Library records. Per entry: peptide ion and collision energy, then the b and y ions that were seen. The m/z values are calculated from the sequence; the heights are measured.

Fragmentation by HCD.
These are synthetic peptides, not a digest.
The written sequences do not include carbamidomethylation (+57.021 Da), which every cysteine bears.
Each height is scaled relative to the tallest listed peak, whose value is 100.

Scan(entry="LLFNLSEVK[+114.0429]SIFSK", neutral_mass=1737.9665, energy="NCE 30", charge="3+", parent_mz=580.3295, mz=np.array([147.113,227.175,234.145,374.244,381.213,412.237,461.771,488.287,494.297,569.809,581.329,601.371,626.351,683.372,756.906,813.448,823.467,922.536,1051.578,1138.610,1251.694,1365.737]), intensity=np.array([8.0,60.0,26.0,4.0,31.0,12.0,16.0,8.0,9.0,15.0,51.0,4.0,24.0,21.0,100.0,36.0,40.0,34.0,26.0,55.0,16.0,3.0]), assignment=["y1","b2","y2","b3","y3","y6 2+","y7 2+","b4","y4","y9 2+","y5","b5","y10 2+","y11 2+","y12 2+","y13 2+","y6","y7","y8","y9","y10","y11"])

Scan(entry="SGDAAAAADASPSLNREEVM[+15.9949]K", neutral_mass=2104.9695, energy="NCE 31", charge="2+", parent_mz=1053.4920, mz=np.array([145.061,147.113,260.088,294.148,331.125,393.217,402.162,473.199,522.259,544.236,609.811,615.273,653.327,688.846,730.300,781.878,801.337,817.396,852.915,888.369,921.446,923.952,1009.976,1034.530,1218.615,1305.647,1376.684,1491.711,1562.748,1633.785,1704.822,1713.767,1775.859,1812.836]), intensity=np.array([7.1,7.1,54.8,47.6,73.8,21.4,92.9,100.0,9.5,81.0,7.1,35.7,7.1,11.9,35.7,14.3,19.0,19.0,11.9,23.8,23.8,14.3,7.1,7.1,100.0,59.5,61.9,54.8,45.2,35.7,21.4,14.3,4.8,14.3]), assignment=["b2","y1","b3","y2","b4","y3","b5","b6","y4","b7","y10 2+","b8","y11 2+","y12 2+","b9","y14 2+","b10","y15 2+","y16 2+","b11","y7","y18 2+","y20 2+","y8","y10","y11","y12","y13","y14","y15","y16","b18","y17","b19"])

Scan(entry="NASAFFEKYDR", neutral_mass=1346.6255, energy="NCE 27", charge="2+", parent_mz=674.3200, mz=np.array([175.119,186.087,273.119,344.156,453.209,491.225,502.745,538.264,581.304,581.780,617.299,710.347,857.415,1004.484,1075.521,1162.553,1173.521]), intensity=np.array([30.8,61.5,15.4,15.4,15.4,7.7,15.4,23.1,23.1,100.0,38.5,30.8,53.9,53.9,30.8,46.1,7.7]), assignment=["y1","b2","b3","b4","y3","b5","y7 2+","y8 2+","y4","y9 2+","y10 2+","y5","y6","y7","y8","y9","b10"])

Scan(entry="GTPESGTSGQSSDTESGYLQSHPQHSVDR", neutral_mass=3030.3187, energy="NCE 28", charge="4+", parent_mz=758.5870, mz=np.array([159.076,175.119,419.712,472.204,476.246,488.241,489.576,531.757,595.787,652.329,733.860,741.364,762.371,805.887,838.417,870.408,902.385,920.932,953.076,958.424,975.476,978.446,1021.962,1062.508,1065.478,1158.018,1190.566]), intensity=np.array([3.0,12.0,3.0,9.0,2.0,2.0,2.0,8.0,7.0,25.0,16.0,7.0,50.0,100.0,37.0,33.0,3.0,29.0,2.0,15.0,7.0,21.0,15.0,6.0,17.0,3.0,5.0]), assignment=["b2","y1","y7 2+","b5","y4","y8 2+","y12 3+","y9 2+","y10 2+","y11 2+","y12 2+","y6","y13 2+","y14 2+","y7","y15 2+","b10","y16 2+","b28 3+","y27 3+","y8","y17 2+","y18 2+","y9","y19 2+","y21 2+","y10"])

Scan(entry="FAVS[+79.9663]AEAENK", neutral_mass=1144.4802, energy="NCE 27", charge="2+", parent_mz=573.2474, mz=np.array([147.113,219.113,261.156,318.181,390.198,461.235,464.195,499.713,556.217,590.278,661.315,685.259,756.296,828.313,927.382,998.419]), intensity=np.array([16.0,100.0,30.0,10.0,7.0,26.0,31.0,8.0,3.0,28.0,23.0,3.0,2.0,61.0,23.0,16.0]), assignment=["y1","b2","y2","b3","y3","y4","y8 2+","y9 2+","b5","y5","y6","b6","b7","y7","y8","y9"])

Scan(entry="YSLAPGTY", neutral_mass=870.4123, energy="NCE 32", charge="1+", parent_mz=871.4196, mz=np.array([182.081,251.103,283.129,340.150,364.187,435.224,437.203,508.240,690.346]), intensity=np.array([15.0,13.0,24.0,7.0,8.0,3.0,100.0,11.0,1.0]), assignment=["y1","b2","y2","y3","b3","b4","y4","y5","b7"])

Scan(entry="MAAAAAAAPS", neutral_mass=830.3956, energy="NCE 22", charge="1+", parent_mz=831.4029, mz=np.array([203.103,345.159,416.196,487.233,558.270,629.308,726.360]), intensity=np.array([2.0,2.0,8.0,21.0,66.0,100.0,2.0]), assignment=["y2","b4","b5","b6","b7","b8","b9"])

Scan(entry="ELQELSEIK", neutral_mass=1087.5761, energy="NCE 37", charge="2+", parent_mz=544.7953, mz=np.array([147.113,243.134,260.197,295.181,371.193,389.239,476.271,589.356,718.398,846.457,959.541]), intensity=np.array([64.0,23.0,98.0,2.0,13.0,16.0,100.0,67.0,77.0,39.0,3.0]), assignment=["y1","b2","y2","y5 2+","b3","y3","y4","y5","y6","y7","y8"])

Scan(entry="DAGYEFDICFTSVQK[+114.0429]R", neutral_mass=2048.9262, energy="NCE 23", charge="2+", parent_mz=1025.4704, mz=np.array([175.119,244.093,407.156,417.257,536.199,545.315,644.384,683.267,731.416,757.875,798.294,822.396,832.464,911.378,932.438,967.957,979.532,1071.409,1139.563,1252.647,1367.674,1514.742,1643.785]), intensity=np.array([13.0,8.0,17.0,11.0,30.0,43.0,14.0,22.0,42.0,20.0,33.0,29.0,26.0,44.0,48.0,27.0,37.0,12.0,100.0,40.0,35.0,30.0,14.0]), assignment=["y1","b3","b4","y2","b5","y3","y4","b6","y5","y11 2+","b7","y12 2+","y6","b8","y14 2+","y15 2+","y7","b9","y8","y9","y10","y11","y12"])

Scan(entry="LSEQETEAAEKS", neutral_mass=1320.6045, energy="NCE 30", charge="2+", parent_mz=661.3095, mz=np.array([201.123,234.145,330.166,363.187,434.225,458.225,496.730,505.262,561.251,587.267,604.768,634.304,735.352,864.395,888.395,992.453,1121.496,1208.528]), intensity=np.array([62.0,63.0,10.0,31.0,45.0,18.0,16.0,57.0,7.0,17.0,8.0,39.0,88.0,100.0,8.0,72.0,71.0,78.0]), assignment=["b2","y2","b3","y3","y4","b4","y9 2+","y5","y10 2+","b5","y11 2+","y6","y7","y8","b8","y9","y10","y11"])

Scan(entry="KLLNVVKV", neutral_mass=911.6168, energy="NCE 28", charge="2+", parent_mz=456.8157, mz=np.array([118.086,242.186,246.181,345.250,355.270,398.276,444.318,469.313,558.361,568.382,667.450,671.445,784.529,795.545]), intensity=np.array([13.0,11.1,64.8,13.0,7.4,5.6,5.6,3.7,13.0,31.5,100.0,48.1,37.0,13.0]), assignment=["y1","b2","y2","y3","b3","b7 2+","y4","b4","y5","b5","b6","y6","y7","b7"])

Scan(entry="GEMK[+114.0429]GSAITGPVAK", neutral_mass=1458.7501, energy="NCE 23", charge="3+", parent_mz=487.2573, mz=np.array([147.113,187.071,207.639,218.150,236.150,286.674,318.112,343.216,388.174,414.271,444.716,471.293,495.240,560.250,571.830,572.340,617.271,637.350,685.424,704.303,756.461,775.340,888.424,900.515]), intensity=np.array([2.0,10.0,1.0,3.0,1.0,9.0,1.0,8.0,4.0,8.0,3.0,32.0,5.0,3.0,9.0,100.0,2.0,24.0,14.0,4.0,3.0,40.0,7.0,2.0]), assignment=["y1","b2","y4 2+","y2","y5 2+","y6 2+","b3","y7 2+","b7 2+","y4","b8 2+","y5","b9 2+","b4","y11 2+","y6","b5","y12 2+","y7","b6","y8","b7","b8","y10"])